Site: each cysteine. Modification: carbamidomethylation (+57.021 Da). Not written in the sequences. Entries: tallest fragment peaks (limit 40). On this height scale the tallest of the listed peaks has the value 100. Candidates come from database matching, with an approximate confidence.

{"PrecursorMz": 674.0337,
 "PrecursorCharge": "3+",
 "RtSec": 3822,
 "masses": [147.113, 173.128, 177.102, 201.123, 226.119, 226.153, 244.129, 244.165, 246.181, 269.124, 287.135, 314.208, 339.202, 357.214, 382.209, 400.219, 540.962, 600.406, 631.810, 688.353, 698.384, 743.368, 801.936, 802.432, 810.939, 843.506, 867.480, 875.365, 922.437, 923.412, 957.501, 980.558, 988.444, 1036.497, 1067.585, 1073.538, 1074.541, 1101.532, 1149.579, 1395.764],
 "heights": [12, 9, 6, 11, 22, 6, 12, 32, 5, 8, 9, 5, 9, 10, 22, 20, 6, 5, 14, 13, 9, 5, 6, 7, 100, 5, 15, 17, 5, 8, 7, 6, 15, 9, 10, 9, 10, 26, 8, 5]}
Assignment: [Carbamyl]-DKLPQSQLSHQDLQLVK, probability 99%
Chemical formula: C87H146N26O29; Monoisotopic mass: 2019.0749 Da; Precursor error: +2.2 ppm; Bonds covered: 9 of 16; Protein match: Ribosomal protein S6 kinase alpha-1 (RPS6KA1, Q15418); Protein positions: 679-695; Measured neutral mass: 2019.079 Da; Residues whose order the peaks leave open: D1-K2, P4-Q5, S6-L8, H10-D12, Q14-L15
Assigned peaks:
y14(2+): 810.94
y4(2+): 244.17
b3-H2O: 382.21
int. PQ: 226.12
b3: 400.22
y15(2+): 867.48
y1: 147.11
int. LS: 201.12
y9: 1067.59
int. LS-CO: 173.13
b2: 287.14
int. LPQ: 339.20
y12(2+): 698.38
b2-H2O: 269.12
y14-NH3(2+): 802.43
y14(3+): 540.96
y8: 980.56
y14-H2O(2+): 801.94
y2: 246.18
y12: 1395.76
y5: 600.41

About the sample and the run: Sample organism: Homo sapiens. Sample conditions: strain: NB4; material: cells; medium: RPMI-1640; method: label-free nanoLC-MS/MS, Q Exactive, Top10 HCD. Digested with trypsin. Fragmentation by HCD.